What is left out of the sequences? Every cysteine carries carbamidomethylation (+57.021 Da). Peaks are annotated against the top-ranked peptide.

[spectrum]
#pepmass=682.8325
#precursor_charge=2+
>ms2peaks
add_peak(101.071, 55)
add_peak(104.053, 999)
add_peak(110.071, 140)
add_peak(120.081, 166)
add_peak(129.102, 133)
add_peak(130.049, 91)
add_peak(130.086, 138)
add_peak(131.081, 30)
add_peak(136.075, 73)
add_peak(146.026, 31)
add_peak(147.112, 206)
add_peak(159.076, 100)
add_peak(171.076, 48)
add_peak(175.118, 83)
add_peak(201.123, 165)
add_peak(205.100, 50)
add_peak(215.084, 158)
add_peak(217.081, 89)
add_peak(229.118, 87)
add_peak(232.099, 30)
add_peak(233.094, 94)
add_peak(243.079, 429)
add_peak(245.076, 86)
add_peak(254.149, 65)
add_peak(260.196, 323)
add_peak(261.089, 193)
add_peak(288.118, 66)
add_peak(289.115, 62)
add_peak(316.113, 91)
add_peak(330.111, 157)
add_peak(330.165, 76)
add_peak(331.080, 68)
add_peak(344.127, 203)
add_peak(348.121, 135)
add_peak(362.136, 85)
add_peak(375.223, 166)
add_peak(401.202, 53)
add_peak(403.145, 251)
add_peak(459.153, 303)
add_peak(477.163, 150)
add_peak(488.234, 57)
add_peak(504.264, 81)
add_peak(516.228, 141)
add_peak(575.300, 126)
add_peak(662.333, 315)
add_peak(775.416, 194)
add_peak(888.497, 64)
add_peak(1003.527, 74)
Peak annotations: immonium M 104.053, y1-H2O+ 129.102, b1+ 130.049, y1-NH3+ 130.086, int(SA-CO) 131.081, y1+ 147.112, int(SA) 159.076, int(LS) 201.123, int(TD) 217.081, int(DL) 229.118, a2+ 233.094, b2-H2O+ 243.079, int(ED) 245.076, y2+ 260.196, b2+ 261.089, int(SAE) 288.118, int(AED) 316.113, int(MTD-H2O) 330.111, int(TDL) 330.165, b3-H2O+ 344.127, int(MTD) 348.121, b3+ 362.136, y3+ 375.223, int(LSAE) 401.202, int(SAED) 403.145, b4-H2O+ 459.153, b4+ 477.163, y4+ 504.264, y5+ 575.300, y6+ 662.333, y7+ 775.416, y8+ 888.497, y9+ 1003.527
Best hit: [Acetyl]-SMTDLLSAEDIK [99%]
Modifications: acetylation on the N-terminus; Elemental formula: C57H97N13O23S; Precursor mass error: -2.7 ppm; Explained intensity: 82%; Bonds covered: 11 of 11; Protein match: Parvalbumin alpha (Pvalb, P02625); Residues: 2-13; Neutral mass: 1363.650 Da; Order not shown by the fragments: none

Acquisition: The sample comes from Rattus norvegicus. Experimental condition: method: nanoLC-MS/MS, data-dependent acquisition, label-free. Peptides were produced with trypsin as the protease.